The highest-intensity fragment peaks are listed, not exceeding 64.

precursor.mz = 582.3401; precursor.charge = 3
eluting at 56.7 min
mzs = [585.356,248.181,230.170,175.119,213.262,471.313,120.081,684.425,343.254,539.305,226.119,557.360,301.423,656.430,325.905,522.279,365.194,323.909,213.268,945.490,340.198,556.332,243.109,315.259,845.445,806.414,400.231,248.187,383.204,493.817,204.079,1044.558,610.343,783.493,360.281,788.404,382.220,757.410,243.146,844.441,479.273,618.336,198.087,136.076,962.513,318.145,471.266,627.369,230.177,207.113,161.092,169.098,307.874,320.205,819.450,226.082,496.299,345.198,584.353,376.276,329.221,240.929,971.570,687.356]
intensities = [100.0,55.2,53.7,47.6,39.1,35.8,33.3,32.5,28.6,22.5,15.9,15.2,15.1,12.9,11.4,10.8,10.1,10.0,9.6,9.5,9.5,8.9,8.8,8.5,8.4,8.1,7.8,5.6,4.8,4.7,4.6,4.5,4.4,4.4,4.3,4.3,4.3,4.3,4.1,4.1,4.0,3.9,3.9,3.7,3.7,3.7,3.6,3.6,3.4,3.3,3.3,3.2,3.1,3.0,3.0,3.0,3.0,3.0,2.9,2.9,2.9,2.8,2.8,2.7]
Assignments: y1 +R at 175.119; y4 +PQR at 556.332; y5 +A at 627.369; y8 +TSF at 962.513; b1 +[+229.1629]-I at 343.254; b2 +Q at 471.313; b3 +N at 585.356; b4 +V at 684.425; b5 +V at 783.493; b7 +TS at 971.570; y4-NH3 at 539.305; y5-NH3 at 610.343; y6-NH3 at 757.410; y7-NH3 at 844.441; y8-NH3 at 945.490; y9-NH3 at 1044.558; a1 at 315.259; a3 at 557.360; a4 at 656.430; AP internal at 169.098; PQ internal at 226.119; QN internal at 243.109; PQR internal at 382.220; imm. F at 120.081; tag ion at 230.170
Top hit: [+229.1629]-IQNVVTSFAPQRR, probability 99%
PTMs: a TMT 6/10/11-plex tag on the N-terminus | Theoretical neutral mass: 1743.9947 Da | Share of listed intensity explained: 62% | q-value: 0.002 | Species: Mus musculus | Stretches of unproven order: T6-S7, P10-R12

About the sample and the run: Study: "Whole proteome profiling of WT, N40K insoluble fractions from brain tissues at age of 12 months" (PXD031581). The sample under study is from Mus musculus. The sample: run type: fraction series; material: hippocampus; time: 12 months of age; extract: RIPA-insoluble fraction (8 M urea, 2% SDS); tmt mix: wild type and N40K transgenic; fraction: 32. Digest: trypsin. Mass spectrometer Q Exactive HF, fragmentation HCD.